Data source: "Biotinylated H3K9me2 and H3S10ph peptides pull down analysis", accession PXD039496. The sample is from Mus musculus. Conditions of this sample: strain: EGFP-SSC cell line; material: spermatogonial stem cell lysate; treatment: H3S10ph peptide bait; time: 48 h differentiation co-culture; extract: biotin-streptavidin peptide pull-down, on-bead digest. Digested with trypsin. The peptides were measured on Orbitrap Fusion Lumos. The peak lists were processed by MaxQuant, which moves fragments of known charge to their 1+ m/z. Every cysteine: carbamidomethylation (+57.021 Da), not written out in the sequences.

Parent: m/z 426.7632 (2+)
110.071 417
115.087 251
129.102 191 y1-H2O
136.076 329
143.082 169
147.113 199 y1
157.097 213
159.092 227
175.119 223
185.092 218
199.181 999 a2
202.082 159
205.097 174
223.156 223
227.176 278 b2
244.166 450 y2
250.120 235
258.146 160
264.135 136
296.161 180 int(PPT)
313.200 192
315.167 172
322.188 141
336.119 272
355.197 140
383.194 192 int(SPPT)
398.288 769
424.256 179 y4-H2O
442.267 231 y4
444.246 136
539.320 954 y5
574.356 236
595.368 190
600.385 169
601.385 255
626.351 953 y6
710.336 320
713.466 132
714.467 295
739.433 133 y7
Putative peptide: LLSPPTPK
Probability: 0.99
Modified residues: none
Intensity explained: 43%
Bonds covered: 6 of 7
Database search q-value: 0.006
Protein match: Ribosome biogenesis protein NOP53 (Nop53, Q8BK35)
Protein positions: 172-179
Measured neutral mass: 851.512 Da
Stretches of unproven order: P5-T6